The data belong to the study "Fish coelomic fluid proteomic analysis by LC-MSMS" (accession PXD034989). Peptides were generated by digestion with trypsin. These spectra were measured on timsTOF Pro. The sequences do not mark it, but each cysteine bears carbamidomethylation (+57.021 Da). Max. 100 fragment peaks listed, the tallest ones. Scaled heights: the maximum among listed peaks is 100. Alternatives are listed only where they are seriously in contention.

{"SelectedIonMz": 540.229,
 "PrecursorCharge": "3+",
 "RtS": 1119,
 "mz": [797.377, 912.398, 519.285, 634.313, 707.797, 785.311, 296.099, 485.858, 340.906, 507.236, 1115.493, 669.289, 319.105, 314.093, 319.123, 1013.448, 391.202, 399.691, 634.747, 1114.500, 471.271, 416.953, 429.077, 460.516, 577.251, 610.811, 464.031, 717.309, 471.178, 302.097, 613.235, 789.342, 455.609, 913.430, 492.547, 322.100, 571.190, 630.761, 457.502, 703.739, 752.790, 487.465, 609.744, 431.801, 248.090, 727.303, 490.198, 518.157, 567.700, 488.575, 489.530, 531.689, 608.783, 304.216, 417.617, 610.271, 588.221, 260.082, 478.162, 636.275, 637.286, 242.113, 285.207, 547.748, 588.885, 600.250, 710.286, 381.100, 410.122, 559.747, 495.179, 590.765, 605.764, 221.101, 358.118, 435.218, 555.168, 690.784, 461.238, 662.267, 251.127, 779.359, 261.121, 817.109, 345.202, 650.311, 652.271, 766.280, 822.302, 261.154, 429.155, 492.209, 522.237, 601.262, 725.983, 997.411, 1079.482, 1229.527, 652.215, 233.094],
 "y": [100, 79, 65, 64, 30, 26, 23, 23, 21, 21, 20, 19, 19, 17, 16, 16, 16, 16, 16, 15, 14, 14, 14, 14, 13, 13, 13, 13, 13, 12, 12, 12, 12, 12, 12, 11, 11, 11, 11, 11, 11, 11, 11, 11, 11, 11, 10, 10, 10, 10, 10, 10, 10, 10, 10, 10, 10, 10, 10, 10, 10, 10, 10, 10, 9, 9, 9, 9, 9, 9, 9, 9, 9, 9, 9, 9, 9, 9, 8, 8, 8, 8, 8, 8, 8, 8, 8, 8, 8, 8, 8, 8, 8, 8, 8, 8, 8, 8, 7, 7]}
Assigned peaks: 519.285 = y4 | 634.313 = y5 | 797.377 = y6 | 912.398 = y7 | 1013.448 = y8 | 507.236 = y8²⁺ | 1114.500 = y9 | 822.302 = b7 | 779.359 = y6-H2O | 707.797 = y12-H2O²⁺ | 588.221 = b5-H2O | 319.123 = a2 | 319.105 = internal CGT
Possible peptides:
- WCGTTTDYDTDRK, probability 99%
Calculated monoisotopic mass: 1617.6729 Da
Cleavages seen: 6 of 12
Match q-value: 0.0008
Residues the ladder does not order: W1-T4, T10-K13